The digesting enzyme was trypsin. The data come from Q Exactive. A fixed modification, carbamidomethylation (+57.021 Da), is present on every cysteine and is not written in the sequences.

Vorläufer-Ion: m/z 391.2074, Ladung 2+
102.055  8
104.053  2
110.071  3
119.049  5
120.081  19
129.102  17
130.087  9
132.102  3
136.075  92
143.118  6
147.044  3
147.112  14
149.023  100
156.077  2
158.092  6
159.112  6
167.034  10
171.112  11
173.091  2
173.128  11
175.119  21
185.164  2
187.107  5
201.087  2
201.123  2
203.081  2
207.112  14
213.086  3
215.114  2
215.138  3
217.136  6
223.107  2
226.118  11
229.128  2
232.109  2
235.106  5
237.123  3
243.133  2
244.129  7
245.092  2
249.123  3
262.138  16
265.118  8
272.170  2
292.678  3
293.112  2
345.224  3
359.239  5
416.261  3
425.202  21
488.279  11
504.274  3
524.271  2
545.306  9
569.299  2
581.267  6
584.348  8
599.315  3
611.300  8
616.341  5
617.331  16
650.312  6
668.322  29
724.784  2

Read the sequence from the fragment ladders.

For precursor m/z 391.2074 and charge 2+: neutral mass 780.400 Da.

y series read C-terminus first; origin at water plus a proton (19.018):
y1 147.112: +128.094 = K
y2 262.138: +115.026 = D
y3 425.202: +163.064 = Y
y4 524.271: +99.069 = V
y5 611.300: +87.029 = S
y6 668.322: +57.022 = G
MH+ minus the last y ion: 113.09 = L/I

The peptide that matches is LGSVYDK, with a calculated mass of 780.402 Da. The mass differences alone cannot distinguish L from I.

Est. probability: 99%
Ions assigned: 147.112 y1 | 262.138 y2 | 425.202 y3 | 524.271 y4 | 611.300 y5 | 668.322 y6 | 171.112 b2 | 129.102 y1-H2O | 130.087 y1-NH3 | 244.129 y2-H2O | 650.312 y6-H2O | 143.118 a2 | 136.075 imm Y